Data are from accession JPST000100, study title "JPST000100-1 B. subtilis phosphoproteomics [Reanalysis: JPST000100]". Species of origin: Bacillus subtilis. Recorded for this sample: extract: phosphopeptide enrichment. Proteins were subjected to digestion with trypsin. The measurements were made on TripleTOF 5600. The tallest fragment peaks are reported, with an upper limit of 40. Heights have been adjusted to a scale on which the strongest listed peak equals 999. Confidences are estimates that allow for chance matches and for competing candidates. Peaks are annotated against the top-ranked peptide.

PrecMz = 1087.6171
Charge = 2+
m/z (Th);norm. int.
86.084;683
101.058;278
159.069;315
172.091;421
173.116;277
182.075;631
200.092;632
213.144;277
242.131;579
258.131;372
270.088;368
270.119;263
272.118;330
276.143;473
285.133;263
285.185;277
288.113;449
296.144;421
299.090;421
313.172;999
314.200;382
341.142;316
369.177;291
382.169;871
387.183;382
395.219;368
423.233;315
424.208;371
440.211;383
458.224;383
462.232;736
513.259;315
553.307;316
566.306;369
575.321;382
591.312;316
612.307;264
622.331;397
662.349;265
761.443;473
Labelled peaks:
y3 462.232
y4 575.321
y5 662.349
y11-NH3++ 622.331
b4-H2O 423.233
b6-NH3 612.307
Likeliest peptide: QAIQSTTIAGETVIVSIWEK (tentative)
Neutral mass: 2173.220 Da